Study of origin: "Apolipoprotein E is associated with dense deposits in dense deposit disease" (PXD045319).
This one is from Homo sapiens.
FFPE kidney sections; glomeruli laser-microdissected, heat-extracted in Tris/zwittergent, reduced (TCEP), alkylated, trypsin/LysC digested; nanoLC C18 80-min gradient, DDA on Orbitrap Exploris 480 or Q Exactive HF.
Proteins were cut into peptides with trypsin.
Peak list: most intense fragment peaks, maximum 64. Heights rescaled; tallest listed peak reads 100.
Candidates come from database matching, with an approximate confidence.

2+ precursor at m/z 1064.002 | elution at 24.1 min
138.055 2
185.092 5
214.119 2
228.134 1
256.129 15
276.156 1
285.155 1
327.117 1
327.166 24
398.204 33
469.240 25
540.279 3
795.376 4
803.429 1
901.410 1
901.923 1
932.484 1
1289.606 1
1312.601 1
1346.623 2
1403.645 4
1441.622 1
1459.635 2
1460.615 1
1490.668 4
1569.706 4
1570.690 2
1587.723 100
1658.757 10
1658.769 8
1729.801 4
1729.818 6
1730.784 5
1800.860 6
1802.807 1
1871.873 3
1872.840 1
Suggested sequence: [Acetyl]-AAAAAAAPSGGGGGGEEERLEEK, 0.99
PTMs: acetylation on the N-terminus | Chemical formula: C86H139N27O36 | Calculated mass: 2125.9876 Da | Protein match: Isoform B of Methyl-CpG-binding protein 2 (MECP2, P51608-2) | Position in protein: 2-24 | Observed mass: 2125.989 Da
Peak identities:
y2 276.156
y6 803.429
y12 1289.606
y13 1346.623
y14 1403.645
y15 1490.668
y16 1587.723
y17 1658.757
y18 1729.801
y19 1800.860
y20 1871.873
b2 185.092
b3 256.129
b4 327.166
b5 398.204
b6 469.240
b7 540.279
y16-H2O 1569.706
y16-NH3 1570.690
a3 228.134
internal-AAA 214.119
internal-AAAA 285.155